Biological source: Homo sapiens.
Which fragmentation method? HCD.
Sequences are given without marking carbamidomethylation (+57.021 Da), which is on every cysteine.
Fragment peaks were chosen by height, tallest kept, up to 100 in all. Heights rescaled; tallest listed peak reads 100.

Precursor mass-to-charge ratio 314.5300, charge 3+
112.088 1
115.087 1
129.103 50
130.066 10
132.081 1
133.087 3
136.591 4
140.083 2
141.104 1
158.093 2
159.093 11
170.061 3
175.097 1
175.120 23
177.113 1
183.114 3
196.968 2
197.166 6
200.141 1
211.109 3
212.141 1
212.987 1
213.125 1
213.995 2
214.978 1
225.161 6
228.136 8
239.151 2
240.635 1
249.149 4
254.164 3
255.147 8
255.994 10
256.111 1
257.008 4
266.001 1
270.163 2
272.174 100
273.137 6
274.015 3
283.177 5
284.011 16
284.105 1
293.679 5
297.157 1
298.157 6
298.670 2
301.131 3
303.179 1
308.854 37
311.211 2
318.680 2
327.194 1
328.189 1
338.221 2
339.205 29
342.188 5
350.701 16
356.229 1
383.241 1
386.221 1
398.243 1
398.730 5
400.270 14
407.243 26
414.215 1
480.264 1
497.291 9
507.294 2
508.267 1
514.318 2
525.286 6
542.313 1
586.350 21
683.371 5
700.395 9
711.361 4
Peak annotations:
175.120,y1
272.174,y2
136.591,y2^2
400.270,y3
586.350,y4
293.679,y4^2
700.395,y5
350.701,y5^2
407.243,y6^2
356.229,b3
542.313,b4
158.093,y1-NH3
254.164,y2-H2O
255.147,y2-NH3
383.241,y3-NH3
683.371,y5-NH3
342.188,y5-NH3^2
398.730,y6-NH3^2
225.161,b2-NH3
338.221,b3-H2O
339.205,b3-NH3
525.286,b4-NH3
327.194,b5-NH3^2
514.318,a4
308.854,precursor-NH3^3
200.141,internal LN-CO
228.136,internal LN
273.137,internal NW-CO
301.131,internal NW
414.215,internal LNW
112.088,Imm-R-NH3
159.093,Imm-W
Peptide call: KLNWKPR
Assignment confidence: 0.99
Other candidates: none in contention
Precursor mass error: +7.9 ppm; Share of listed intensity explained: 67%; Backbone bonds with an ion: 6 of 6; Source protein: GDP-mannose 4,6 dehydratase (GMDS, O60547); Location: 342-348; Species: Homo sapiens; Observed mass: 940.568 Da; Residues the ladder does not order: none